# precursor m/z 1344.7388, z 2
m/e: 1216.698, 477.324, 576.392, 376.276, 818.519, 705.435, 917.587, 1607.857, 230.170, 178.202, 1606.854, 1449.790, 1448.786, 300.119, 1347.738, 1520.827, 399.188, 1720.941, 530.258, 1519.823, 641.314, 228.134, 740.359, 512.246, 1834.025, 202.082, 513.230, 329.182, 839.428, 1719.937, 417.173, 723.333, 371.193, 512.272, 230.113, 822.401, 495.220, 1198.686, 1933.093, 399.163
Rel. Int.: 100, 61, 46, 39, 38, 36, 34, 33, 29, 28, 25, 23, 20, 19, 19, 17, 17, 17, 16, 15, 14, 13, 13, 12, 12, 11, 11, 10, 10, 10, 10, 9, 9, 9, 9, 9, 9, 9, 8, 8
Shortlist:
* LNSNTQVVLLSATMPSDVLEVTK[TMT6plex] | 99%
Elemental formula: C114[13C]4H203N28[15N]O39S
Precursor mass error: +0.5 ppm
Intensity explained: 89%
Backbone bonds with an ion: 14 of 22
Source protein: Eukaryotic initiation factor 4A-I (Eif4a1, P60843)
Species: Mus musculus
Precursor neutral mass: 2687.463 Da
Fragment ions: 202.082 is internal-NS | 228.134 is b2 | 230.113 is internal-TQ | 230.170 is tag ion | 300.119 is internal-PSD | 329.182 is internal-TQV | 376.276 is y1 | 399.188 is internal-PSDV | 417.173 is internal-NSNT | 477.324 is y2 | 512.246 is b5-H2O | 512.272 is internal-PSDVL | 513.230 is b5-NH3 | 530.258 is b5 | 576.392 is y3 | 641.314 is internal-PSDVLE | 705.435 is y4 | 740.359 is b7-NH3 | 818.519 is y5 | 839.428 is b8-NH3 | 917.587 is y6 | 1198.686 is y9-H2O | 1216.698 is y9 | 1347.738 is y10 | 1448.786 is y11 | 1449.790 is y11 iso1 | 1519.823 is y12 | 1520.827 is y12 iso1 | 1606.854 is y13 | 1607.857 is y13 iso1 | 1719.937 is y14 | 1720.941 is y14 iso1

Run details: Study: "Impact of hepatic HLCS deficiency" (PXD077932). Sample origin: Mus musculus. Proteins were cut into peptides with trypsin. Instrument: Orbitrap Fusion Lumos; fragmentation: HCD.